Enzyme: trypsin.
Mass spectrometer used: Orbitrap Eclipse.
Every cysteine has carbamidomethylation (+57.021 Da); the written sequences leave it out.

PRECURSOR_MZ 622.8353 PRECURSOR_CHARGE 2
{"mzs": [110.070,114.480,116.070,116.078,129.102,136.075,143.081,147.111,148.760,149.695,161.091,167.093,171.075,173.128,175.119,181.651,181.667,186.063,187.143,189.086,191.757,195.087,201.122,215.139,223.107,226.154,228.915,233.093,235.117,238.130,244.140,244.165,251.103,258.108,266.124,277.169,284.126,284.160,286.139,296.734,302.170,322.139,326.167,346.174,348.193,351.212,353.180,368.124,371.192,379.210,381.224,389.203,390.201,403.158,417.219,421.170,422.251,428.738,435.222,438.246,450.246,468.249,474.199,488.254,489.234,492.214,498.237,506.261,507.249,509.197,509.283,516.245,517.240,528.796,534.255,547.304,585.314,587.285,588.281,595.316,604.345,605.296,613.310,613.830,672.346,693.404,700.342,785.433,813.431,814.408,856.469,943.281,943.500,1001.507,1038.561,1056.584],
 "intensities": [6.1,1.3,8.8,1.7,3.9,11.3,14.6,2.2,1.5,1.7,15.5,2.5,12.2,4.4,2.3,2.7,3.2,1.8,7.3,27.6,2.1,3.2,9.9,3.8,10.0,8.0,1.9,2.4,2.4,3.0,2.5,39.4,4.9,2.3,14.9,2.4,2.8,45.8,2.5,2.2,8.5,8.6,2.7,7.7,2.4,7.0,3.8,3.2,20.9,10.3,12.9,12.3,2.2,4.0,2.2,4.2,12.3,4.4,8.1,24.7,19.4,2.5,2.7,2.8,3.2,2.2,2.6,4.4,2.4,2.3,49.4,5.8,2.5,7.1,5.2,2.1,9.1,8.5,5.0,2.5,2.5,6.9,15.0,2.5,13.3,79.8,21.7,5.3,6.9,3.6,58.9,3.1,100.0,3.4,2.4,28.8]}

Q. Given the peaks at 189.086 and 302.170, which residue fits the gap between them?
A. With a residue mass of 113.084, leucine or isoleucine (L/I) matches the gap of 113.084.

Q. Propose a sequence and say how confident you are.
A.
#1 STLSYAIAGHPK - confident, 99%

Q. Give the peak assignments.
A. {"H immonium": 110.070, "y1-H2O": 129.102, "Y immonium": 136.075, "y1": 147.111, "a2": 161.091, "internal-GH-CO": 167.093, "b2-H2O": 171.075, "internal-LS-CO": 173.128, "internal-TL-CO": 187.143, "b2": 189.086, "internal-GH": 195.087, "internal-LS": 201.122, "internal-TL": 215.139, "internal-SY-CO": 223.107, "y2-H2O": 226.154, "internal-SY-H2O": 233.093, "internal-HP": 235.117, "y2": 244.165, "internal-SY": 251.103, "internal-AGH": 266.124, "b3-H2O": 284.160, "b3": 302.170, "internal-SYA": 322.139, "internal-YAI": 348.193, "b4-H2O": 371.192, "internal-IAGH": 379.210, "y3": 381.224, "b4": 389.203, "y8^2": 428.738, "internal-LSYA": 435.222, "y4": 438.246, "y5": 509.283, "y10^2": 528.796, "b5-H2O": 534.255, "b6-H2O": 605.296, "prec-H2O^2": 613.830, "y7": 693.404, "y8": 856.469, "y9": 943.500, "b10": 1001.507, "y10": 1056.584}